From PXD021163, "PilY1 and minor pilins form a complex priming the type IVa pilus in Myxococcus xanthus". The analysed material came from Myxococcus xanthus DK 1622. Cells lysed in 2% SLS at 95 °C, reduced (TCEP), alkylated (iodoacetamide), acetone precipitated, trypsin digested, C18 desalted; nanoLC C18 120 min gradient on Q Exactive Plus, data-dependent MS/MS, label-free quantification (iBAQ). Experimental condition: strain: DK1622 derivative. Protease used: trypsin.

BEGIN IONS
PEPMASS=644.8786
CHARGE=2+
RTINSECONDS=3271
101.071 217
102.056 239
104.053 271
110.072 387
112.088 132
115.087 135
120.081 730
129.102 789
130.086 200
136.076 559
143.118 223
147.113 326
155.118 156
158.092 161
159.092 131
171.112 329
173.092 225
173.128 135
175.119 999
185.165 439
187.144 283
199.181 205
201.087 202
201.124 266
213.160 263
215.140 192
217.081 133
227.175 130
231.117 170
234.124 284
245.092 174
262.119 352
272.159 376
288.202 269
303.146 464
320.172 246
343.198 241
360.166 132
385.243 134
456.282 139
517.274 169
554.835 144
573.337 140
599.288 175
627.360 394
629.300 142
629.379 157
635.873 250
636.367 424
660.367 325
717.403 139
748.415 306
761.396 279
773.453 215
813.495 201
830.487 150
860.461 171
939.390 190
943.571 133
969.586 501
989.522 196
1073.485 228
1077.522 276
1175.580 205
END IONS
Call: YRGVALGLLGNR (99%)
Modifications: none
Calculated mass: 1287.7412 Da
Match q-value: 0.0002
Protein: Uncharacterized protein (MXAN_0144, Q1DFZ6)
Location: 536-547
Observed mass: 1287.743 Da
Fragment matches:
- immonium R-NH3, 112.088
- immonium Y, 136.076
- y1-NH3, 158.092
- y1, 175.119
- b2-NH3, 303.146
- b2, 320.172
- b3-NH3, 360.166
- y11-NH3^2+, 554.835
- y6, 629.379
- precursor-H2O^2+, 635.873
- precursor-NH3^2+, 636.367
- b7, 717.403
- y8, 813.495
- b8, 830.487
- b9, 943.571
- y10, 969.586